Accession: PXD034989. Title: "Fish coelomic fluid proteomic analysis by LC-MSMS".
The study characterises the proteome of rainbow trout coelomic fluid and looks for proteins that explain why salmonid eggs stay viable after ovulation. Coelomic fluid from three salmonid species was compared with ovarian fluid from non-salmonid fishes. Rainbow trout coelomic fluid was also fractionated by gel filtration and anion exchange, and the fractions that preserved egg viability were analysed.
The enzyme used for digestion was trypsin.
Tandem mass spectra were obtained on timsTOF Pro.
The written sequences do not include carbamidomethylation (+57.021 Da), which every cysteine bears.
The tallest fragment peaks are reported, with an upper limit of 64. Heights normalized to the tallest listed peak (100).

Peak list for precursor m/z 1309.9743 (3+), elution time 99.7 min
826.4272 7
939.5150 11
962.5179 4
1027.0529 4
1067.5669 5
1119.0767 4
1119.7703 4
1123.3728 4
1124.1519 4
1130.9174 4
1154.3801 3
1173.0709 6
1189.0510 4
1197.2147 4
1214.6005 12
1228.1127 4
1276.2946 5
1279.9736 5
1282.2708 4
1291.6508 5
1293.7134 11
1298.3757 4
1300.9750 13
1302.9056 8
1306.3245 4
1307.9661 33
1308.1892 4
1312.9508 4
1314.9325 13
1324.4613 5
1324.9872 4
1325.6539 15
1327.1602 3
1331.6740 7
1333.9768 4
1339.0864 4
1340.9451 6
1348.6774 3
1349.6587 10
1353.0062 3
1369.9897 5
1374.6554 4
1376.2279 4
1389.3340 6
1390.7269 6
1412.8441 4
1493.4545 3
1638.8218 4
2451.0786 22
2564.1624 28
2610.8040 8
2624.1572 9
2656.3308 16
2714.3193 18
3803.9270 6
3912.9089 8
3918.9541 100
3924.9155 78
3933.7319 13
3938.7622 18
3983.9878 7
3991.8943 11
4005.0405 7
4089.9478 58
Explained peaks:
1293.71  y10+
1119.08  y19++
2714.32  y23+
826.43  b8+
939.52  b9+
1067.57  b10+
1214.60  b11+
2451.08  b22+
2564.16  b23+
Sequences that fit: {"ALENLDGLLQM[Oxidation]PYGCGEQNM[Oxidation]ALLAPNIYILEYLR": "60%"}